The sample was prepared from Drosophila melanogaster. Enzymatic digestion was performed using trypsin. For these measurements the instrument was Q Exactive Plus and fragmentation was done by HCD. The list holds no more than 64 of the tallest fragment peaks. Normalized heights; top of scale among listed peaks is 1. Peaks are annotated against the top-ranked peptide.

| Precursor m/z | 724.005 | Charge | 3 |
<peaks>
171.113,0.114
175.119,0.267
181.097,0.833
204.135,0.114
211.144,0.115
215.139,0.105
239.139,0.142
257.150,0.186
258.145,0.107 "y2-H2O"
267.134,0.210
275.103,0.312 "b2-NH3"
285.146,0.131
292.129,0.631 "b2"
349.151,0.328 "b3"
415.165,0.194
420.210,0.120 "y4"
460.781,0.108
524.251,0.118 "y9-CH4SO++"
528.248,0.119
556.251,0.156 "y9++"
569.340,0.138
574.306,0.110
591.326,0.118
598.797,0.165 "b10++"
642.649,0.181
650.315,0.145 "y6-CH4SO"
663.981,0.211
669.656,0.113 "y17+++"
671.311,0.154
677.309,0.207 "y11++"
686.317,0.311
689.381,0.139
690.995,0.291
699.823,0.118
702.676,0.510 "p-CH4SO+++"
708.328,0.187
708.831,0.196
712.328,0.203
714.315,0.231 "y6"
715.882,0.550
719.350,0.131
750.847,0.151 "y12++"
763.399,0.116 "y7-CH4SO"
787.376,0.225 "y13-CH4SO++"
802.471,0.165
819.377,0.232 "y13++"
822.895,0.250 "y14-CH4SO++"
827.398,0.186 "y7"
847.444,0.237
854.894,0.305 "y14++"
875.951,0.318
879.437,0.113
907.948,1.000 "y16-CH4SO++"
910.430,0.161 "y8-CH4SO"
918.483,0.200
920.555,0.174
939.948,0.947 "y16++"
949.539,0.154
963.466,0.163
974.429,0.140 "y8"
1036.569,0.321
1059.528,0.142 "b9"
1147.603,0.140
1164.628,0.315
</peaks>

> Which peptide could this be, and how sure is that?
YQGLAHFLEHM(+15.99)IFM(+15.99)GSEK
Match confidence: near certain